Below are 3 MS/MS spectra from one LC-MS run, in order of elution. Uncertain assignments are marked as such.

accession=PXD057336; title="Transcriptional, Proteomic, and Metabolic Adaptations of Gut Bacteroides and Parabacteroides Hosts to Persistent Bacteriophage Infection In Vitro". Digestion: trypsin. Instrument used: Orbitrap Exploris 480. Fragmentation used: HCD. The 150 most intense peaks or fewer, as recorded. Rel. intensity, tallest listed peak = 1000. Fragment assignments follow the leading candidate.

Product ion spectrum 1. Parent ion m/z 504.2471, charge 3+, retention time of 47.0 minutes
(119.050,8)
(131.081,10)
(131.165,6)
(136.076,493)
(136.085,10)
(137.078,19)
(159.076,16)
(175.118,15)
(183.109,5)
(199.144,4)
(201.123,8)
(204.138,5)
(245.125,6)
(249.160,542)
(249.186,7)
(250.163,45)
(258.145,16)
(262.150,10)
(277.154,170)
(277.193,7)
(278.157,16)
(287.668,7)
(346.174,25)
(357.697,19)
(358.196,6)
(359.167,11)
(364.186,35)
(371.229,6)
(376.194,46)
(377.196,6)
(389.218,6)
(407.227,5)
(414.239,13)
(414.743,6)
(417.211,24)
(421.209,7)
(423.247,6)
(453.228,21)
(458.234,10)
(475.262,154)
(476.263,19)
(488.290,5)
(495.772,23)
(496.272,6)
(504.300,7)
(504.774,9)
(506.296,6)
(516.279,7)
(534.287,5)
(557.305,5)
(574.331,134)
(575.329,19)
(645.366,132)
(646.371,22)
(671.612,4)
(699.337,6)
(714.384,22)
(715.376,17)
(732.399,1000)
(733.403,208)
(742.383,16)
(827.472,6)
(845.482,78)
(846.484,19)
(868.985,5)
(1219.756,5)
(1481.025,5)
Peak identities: none
Likeliest peptide: unassigned
Part of the spectrum fits: YLSAVVNSR, 2+, precursor 504.78. Ions: 175.118 (y1); 262.150 (y2); 277.154 (b2); 364.186 (b3); 376.194 (y3); 475.262 (y4); 574.331 (y5); 645.366 (y6); 732.399 (y7); 845.482 (y8)

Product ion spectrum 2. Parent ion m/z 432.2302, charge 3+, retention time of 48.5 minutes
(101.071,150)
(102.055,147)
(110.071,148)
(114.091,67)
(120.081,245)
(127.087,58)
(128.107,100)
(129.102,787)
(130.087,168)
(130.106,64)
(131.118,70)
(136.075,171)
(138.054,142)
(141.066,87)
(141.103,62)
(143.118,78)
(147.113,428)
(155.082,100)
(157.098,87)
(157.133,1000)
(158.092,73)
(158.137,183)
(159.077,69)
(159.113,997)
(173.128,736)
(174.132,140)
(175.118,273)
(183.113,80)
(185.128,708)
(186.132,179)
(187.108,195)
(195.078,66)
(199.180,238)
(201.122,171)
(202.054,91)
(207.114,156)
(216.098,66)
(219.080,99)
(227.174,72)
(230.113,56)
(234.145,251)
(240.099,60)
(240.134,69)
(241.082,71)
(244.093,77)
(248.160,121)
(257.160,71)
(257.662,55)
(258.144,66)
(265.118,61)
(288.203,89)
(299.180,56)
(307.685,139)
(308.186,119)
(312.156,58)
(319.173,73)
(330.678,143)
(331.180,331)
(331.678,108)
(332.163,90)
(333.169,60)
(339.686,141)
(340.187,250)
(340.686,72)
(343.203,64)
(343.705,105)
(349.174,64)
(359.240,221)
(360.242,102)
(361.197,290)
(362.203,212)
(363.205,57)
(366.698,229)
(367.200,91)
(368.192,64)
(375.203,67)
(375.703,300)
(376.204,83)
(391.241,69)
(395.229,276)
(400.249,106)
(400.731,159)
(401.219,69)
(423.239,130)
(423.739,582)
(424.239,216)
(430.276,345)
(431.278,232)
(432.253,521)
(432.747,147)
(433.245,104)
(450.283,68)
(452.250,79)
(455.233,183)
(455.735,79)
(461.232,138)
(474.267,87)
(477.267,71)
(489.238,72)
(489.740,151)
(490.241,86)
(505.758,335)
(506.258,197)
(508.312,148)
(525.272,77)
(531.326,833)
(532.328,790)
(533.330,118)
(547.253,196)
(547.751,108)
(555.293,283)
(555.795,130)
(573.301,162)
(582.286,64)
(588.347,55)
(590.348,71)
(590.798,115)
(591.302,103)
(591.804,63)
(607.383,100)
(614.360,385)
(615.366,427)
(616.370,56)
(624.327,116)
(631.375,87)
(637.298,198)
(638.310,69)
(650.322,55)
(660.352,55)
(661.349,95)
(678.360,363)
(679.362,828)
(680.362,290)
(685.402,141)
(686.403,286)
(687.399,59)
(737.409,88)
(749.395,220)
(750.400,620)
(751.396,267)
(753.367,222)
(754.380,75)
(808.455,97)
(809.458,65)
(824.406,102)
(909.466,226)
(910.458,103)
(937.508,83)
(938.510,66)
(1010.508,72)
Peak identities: none
Likeliest peptide: no confident match
Part of the spectrum fits: LAM(+15.99)TAAIR, 2+, precursor 431.74. Ions: 175.118 (y1); 185.128 (b2); 288.203 (y2); 332.163 (b3); 359.240 (y3); 430.276 (y4); 531.326 (y5); 678.360 (y6); 749.395 (y7)

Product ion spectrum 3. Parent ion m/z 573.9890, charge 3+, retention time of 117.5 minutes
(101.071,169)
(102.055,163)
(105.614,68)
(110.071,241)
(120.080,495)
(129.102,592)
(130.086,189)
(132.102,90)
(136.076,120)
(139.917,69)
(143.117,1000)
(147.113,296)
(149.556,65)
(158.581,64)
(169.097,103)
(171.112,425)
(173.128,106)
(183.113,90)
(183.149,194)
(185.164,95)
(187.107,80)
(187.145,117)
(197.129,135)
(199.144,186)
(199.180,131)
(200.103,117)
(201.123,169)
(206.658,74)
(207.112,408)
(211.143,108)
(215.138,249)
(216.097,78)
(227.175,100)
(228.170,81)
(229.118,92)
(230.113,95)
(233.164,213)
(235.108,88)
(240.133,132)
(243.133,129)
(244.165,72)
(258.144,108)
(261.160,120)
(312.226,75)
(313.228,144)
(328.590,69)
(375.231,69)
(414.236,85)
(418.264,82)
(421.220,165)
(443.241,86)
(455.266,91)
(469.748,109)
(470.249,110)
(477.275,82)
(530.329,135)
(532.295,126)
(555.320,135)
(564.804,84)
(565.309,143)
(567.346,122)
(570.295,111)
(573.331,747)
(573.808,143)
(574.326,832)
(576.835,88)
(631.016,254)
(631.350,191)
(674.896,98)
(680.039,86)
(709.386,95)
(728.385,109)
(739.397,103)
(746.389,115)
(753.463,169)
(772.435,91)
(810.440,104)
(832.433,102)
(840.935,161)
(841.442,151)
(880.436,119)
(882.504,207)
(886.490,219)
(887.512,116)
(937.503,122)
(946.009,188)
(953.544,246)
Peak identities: none
Likeliest peptide: no peptide assigned
Part of the spectrum fits: AVSFPIKDLGDAQAEVVHSLAK, 4+, precursor 574.56. Ions: 147.113 (y1); 171.112 (b2); 258.144 (b3); 418.264 (y4); 753.463 (y7); 882.504 (y8); 953.544 (y9)